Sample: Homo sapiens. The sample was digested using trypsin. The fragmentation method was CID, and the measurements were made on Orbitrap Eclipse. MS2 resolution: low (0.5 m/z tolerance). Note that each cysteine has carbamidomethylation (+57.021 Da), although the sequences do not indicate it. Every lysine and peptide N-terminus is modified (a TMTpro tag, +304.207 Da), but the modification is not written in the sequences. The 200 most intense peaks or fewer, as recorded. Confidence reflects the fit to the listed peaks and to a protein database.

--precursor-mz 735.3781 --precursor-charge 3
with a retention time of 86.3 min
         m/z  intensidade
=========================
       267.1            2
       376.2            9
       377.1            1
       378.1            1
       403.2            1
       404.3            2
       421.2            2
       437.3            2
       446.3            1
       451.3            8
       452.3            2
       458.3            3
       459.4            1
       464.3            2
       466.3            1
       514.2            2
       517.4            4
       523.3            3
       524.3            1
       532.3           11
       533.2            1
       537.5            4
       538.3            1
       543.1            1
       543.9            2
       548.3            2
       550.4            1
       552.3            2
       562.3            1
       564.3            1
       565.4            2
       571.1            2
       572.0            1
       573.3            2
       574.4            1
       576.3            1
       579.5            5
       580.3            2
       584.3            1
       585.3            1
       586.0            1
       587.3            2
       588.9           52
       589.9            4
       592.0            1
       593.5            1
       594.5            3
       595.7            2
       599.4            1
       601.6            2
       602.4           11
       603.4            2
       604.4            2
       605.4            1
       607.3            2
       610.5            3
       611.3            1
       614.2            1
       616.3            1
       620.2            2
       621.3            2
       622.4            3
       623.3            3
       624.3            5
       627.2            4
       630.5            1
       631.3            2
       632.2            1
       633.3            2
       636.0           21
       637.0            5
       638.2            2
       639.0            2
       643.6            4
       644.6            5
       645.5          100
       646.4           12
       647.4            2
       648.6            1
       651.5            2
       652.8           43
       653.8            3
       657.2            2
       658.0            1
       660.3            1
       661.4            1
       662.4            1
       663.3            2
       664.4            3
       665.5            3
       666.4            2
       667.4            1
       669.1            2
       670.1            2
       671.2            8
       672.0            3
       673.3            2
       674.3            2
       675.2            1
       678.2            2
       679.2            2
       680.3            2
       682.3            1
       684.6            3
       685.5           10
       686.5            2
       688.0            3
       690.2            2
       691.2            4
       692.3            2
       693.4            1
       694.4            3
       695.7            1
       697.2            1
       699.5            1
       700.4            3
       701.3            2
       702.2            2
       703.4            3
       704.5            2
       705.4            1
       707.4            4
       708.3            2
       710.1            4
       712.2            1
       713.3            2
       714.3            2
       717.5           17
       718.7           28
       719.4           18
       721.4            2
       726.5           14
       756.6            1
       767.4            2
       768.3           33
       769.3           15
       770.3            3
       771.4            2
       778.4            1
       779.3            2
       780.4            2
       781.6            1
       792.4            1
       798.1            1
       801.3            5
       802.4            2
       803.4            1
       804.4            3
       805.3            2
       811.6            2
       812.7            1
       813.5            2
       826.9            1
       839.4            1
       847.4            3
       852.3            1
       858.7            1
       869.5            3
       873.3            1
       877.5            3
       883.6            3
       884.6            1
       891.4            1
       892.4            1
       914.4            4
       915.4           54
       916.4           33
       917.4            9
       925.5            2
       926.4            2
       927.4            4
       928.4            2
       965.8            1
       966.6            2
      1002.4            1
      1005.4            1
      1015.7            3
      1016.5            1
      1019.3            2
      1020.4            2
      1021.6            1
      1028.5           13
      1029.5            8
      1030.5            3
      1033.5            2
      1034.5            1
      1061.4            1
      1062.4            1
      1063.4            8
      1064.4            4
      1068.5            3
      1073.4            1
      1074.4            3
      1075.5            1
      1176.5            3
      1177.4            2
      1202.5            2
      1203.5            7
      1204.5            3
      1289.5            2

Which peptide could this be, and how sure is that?
APEDSSGDLIFPSYFVR [firm, 99%]

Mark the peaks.
376.2 [b1], 377.1 [b1 M+1], 421.2 [y3], 532.3 [b8 2+], 588.9 [b9 2+], 602.4 [b3], 603.4 [b3 M+1], 645.5 [b10 2+], 671.2 [y5], 672.0 [y5 M+1], 717.5 [b4], 718.7 [b11 2+], 768.3 [y6], 769.3 [y6 M+1], 804.4 [b5], 805.3 [b5 M+1], 915.4 [y7], 916.4 [y7 M+1], 1028.5 [y8], 1029.5 [y8 M+1], 1063.4 [b8], 1064.4 [b8 M+1], 1176.5 [b9], 1177.4 [b9 M+1], 1289.5 [b10]

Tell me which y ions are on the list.
y3, y5, y6, y7 and y8.

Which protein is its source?
Intermembrane lipid transfer protein VPS13D (VPS13D, Q5THJ4), residues 2178 to 2194.

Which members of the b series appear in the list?
b1, b3, b4, b5, b8, b9, b10 and b11.

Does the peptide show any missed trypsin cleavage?
Zero.